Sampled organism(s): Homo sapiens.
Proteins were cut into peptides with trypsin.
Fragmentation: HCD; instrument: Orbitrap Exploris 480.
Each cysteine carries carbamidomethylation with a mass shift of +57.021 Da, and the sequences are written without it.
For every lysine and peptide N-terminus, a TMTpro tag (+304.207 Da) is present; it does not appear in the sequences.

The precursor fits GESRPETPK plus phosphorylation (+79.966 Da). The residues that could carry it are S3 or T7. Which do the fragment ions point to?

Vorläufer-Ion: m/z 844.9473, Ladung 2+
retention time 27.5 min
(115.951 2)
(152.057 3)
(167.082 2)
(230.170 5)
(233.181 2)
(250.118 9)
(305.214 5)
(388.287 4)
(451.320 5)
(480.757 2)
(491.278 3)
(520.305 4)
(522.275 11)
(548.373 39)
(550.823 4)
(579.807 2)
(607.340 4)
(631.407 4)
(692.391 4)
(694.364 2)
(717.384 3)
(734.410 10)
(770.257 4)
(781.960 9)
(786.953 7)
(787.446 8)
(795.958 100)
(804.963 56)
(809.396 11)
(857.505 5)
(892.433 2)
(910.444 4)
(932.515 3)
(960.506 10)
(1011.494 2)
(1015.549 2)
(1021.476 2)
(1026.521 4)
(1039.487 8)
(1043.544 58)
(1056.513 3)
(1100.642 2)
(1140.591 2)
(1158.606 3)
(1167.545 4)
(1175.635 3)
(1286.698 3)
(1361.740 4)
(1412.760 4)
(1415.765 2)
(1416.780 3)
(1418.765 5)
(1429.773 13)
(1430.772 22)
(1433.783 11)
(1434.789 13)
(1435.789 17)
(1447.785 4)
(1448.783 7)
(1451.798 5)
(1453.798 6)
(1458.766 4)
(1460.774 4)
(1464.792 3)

The site is T7: GESRPET(+79.97)PK. The ions b6++ at 480.757, b4 at 734.410 and b6 at 960.506 fit T7 and not S3.

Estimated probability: 99%
Labelled peaks:
305.214 intact tag
451.320 y1
480.757 b6++
491.278 b2
522.275 b7-H3PO4++
548.373 y2
550.823 y7-H3PO4++
631.407 y3-H3PO4
717.384 b4-NH3
734.410 b4
795.958 prec-H3PO4++
857.505 y5-H3PO4
932.515 a6
960.506 b6
1043.544 b7-H3PO4
1100.642 y7-H3PO4
1140.591 b8-H3PO4